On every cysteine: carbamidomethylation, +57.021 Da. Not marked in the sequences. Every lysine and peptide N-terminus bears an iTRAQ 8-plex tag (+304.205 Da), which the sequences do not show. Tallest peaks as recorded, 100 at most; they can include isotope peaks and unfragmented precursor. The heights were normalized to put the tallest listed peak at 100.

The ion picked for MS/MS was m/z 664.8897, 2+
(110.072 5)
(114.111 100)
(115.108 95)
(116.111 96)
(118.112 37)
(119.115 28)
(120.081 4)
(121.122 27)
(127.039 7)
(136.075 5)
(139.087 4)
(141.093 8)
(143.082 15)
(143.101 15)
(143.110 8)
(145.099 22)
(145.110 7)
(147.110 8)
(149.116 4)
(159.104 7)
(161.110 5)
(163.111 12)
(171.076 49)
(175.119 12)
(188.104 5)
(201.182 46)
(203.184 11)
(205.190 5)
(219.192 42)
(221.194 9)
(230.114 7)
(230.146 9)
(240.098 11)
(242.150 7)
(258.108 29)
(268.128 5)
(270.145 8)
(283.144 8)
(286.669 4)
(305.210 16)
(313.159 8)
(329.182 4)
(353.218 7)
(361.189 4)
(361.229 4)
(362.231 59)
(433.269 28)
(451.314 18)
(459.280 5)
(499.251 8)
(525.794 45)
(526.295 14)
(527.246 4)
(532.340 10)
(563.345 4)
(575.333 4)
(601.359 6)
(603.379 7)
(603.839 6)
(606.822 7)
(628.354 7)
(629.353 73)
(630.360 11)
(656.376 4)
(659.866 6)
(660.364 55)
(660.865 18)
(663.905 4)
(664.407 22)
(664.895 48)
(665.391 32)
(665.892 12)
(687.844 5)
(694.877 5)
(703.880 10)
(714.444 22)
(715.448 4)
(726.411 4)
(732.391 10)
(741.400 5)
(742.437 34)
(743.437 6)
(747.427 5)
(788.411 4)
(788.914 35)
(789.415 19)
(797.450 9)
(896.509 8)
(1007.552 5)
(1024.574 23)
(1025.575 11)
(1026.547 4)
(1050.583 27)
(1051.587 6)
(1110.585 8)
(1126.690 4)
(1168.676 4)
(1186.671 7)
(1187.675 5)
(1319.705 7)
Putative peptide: QVAGSMK
Confidence: high, 90%
Lower-ranked matches: none in contention
Mods: only the fixed ones
Theoretical neutral mass: 1327.7743 Da
Precursor error: -7.1 ppm
Explained intensity: 36%
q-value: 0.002
Observed mass: 1327.765 Da
Assigned peaks:
114.111	reporter ion
115.108	reporter ion
116.111	reporter ion
118.112	reporter ion
119.115	reporter ion
121.122	reporter ion
305.210	cleaved tag
433.269	b1
451.314	y1
532.340	b2
603.379	b3
656.376	prec-NH3 2+
664.895	prec 2+
665.391	prec 2+ iso1
665.892	prec 2+ iso2
726.411	y4
747.427	b5
797.450	y5
896.509	y6

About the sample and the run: The origin of the sample is Penaeus vannamei. Peptides were generated by digestion with trypsin. The instrument in this experiment was Q Exactive HF.